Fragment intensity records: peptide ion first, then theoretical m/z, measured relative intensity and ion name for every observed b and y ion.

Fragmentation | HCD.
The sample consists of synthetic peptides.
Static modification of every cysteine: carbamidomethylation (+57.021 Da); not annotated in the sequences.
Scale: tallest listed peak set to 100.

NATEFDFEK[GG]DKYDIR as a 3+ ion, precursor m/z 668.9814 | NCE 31
175.119 [9] (y1)
186.087 [26] (b2)
287.135 [5] (b3)
288.203 [100] (y2)
403.230 [6] (y3)
405.211 [1] (y6 2+)
526.280 [6] (y7 2+)
566.293 [9] (y4)
590.801 [5] (y8 2+)
664.336 [26] (y9 2+)
694.388 [10] (y5)
721.849 [26] (y10 2+)
795.383 [55] (y11 2+)
809.415 [11] (y6)
859.905 [34] (y12 2+)
910.429 [61] (y13 2+)
945.947 [7] (y14 2+)
1051.553 [7] (y7)
1180.596 [4] (y8)
1327.664 [3] (y9)

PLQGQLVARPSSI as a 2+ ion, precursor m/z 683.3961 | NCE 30
132.102 [4] (y1)
211.144 [47] (b2)
339.203 [49] (b3)
396.224 [12] (b4)
403.219 [30] (y4)
482.290 [10] (b9 2+)
524.283 [13] (b5)
559.320 [24] (y5)
574.333 [5] (b11 2+)
578.328 [13] (y11 2+)
617.849 [6] (b12 2+)
630.357 [60] (y6)
634.870 [8] (y12 2+)
637.367 [14] (b6)
729.425 [56] (y7)
736.435 [9] (b7)
807.472 [11] (b8)
842.509 [53] (y8)
963.573 [21] (b9)
970.568 [22] (y9)
1027.589 [100] (y10)
1155.648 [71] (y11)
1268.732 [16] (y12)

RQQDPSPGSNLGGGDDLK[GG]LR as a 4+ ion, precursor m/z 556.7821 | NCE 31
175.119 [15] (y1)
207.116 [2] (b3 2+)
264.630 [12] (b4 2+)
285.167 [7] (b2)
288.203 [22] (y2)
313.156 [8] (b5 2+)
322.216 [2] (y4 2+)
356.672 [4] (b6 2+)
413.226 [12] (b3)
465.754 [2] (y7 2+)
494.265 [4] (y8 2+)
522.775 [2] (y9 2+)
528.253 [100] (b4)
530.341 [27] (y3)
579.317 [2] (y10 2+)
625.305 [9] (b5)
643.425 [14] (y4)
712.337 [35] (b6)
756.892 [25] (y14 2+)
758.452 [15] (y5)
873.479 [8] (y6)
930.500 [7] (y7)
987.522 [15] (y8)
1044.543 [31] (y9)

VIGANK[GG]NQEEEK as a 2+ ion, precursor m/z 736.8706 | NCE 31
147.113 [12] (y1)
213.160 [28] (b2)
270.181 [22] (b3)
276.155 [18] (y2)
341.218 [5] (b4)
405.198 [12] (y3)
455.261 [3] (b5)
509.744 [7] (y7 2+)
534.241 [13] (y4)
566.765 [22] (y8 2+)
599.297 [3] (b10 2+)
602.284 [19] (y9 2+)
630.794 [100] (y10 2+)
662.299 [10] (y5)
687.336 [44] (y11 2+)
697.399 [8] (b6)
776.342 [39] (y6)
811.442 [2] (b7)
939.501 [3] (b8)
1018.480 [20] (y7)
1068.543 [3] (b9)
1132.523 [33] (y8)
1197.586 [3] (b10)
1203.560 [12] (y9)
1260.582 [89] (y10)
1326.628 [3] (b11)
1373.666 [2] (y11)

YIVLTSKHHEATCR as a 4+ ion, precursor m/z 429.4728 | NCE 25
175.119 [2] (y1)
277.155 [13] (b2)
376.223 [2] (b3)
387.172 [9] (y6 2+)
409.528 [9] (y10 3+)
436.197 [5] (y3)
447.223 [31] (y11 3+)
455.701 [10] (y7 2+)
480.246 [100] (y12 3+)
507.234 [13] (y4)
517.940 [37] (y13 3+)
519.749 [3] (y8 2+)
563.265 [17] (y9 2+)
613.788 [95] (y10 2+)
636.277 [9] (y5)
670.330 [65] (y11 2+)
719.865 [8] (y12 2+)
773.336 [5] (y6)
910.395 [4] (y7)

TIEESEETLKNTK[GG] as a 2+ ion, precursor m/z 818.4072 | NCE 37
215.139 [100] (b2)
261.156 [60] (y1)
344.182 [44] (b3)
362.203 [56] (y2)
473.224 [8] (b4)
476.246 [26] (y3)
604.341 [68] (y4)
717.425 [21] (y5)
818.473 [25] (y6)
947.516 [14] (y7)
1076.558 [6] (y8)
1163.590 [12] (y9)
1421.675 [11] (y11)

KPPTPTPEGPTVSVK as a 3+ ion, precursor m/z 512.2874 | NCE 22
147.113 [1] (y1)
226.155 [2] (b2)
261.158 [6] (b5 2+)
311.682 [13] (b6 2+)
315.695 [10] (y6 2+)
333.213 [2] (y3)
344.205 [10] (y7 2+)
360.208 [4] (b7 2+)
424.255 [10] (b4)
424.729 [8] (b8 2+)
453.240 [9] (b9 2+)
457.253 [100] (y9 2+)
533.329 [2] (y5)
556.303 [2] (y11 2+)
622.356 [42] (b6)
630.382 [15] (y6)
687.404 [22] (y7)
694.875 [2] (b14 2+)
703.880 [1] (y14 2+)
816.446 [7] (y8)
848.451 [5] (b8)
905.473 [3] (b9)
913.499 [20] (y9)

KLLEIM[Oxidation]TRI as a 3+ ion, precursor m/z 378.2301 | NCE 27
132.102 [13] (y1)
242.186 [9] (b2)
268.647 [4] (y4 2+)
288.203 [27] (y2)
325.189 [8] (y5 2+)
355.270 [26] (b3)
389.251 [100] (y3)
484.313 [59] (b4)
536.286 [94] (y4)
597.397 [28] (b5)
649.370 [5] (y5)

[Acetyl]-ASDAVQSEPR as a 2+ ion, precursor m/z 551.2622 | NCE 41
175.119 [26] (y1)
201.087 [8] (b2)
272.172 [100] (y2)
316.114 [51] (b3)
387.151 [25] (b4)
401.214 [5] (y3)
488.246 [30] (y4)
616.305 [49] (y5)
715.373 [30] (y6)
786.410 [15] (y7)
901.437 [6] (y8)

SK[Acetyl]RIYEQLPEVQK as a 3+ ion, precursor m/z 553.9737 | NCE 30
147.113 [6] (y1)
258.145 [8] (b2)
275.171 [7] (y2)
300.671 [26] (y5 2+)
345.700 [4] (b5 2+)
357.213 [2] (y6 2+)
374.240 [10] (y3)
410.222 [12] (b6 2+)
414.246 [6] (b3)
474.251 [21] (b7 2+)
503.282 [5] (y4)
527.330 [10] (b4)
530.793 [4] (b8 2+)
600.335 [100] (y5)
690.393 [13] (b5)
701.888 [4] (y11 2+)
713.419 [14] (y6)
819.436 [22] (b6)
841.478 [3] (y7)
947.495 [34] (b7)
970.520 [2] (y8)
1060.579 [9] (b8)
1133.584 [2] (y9)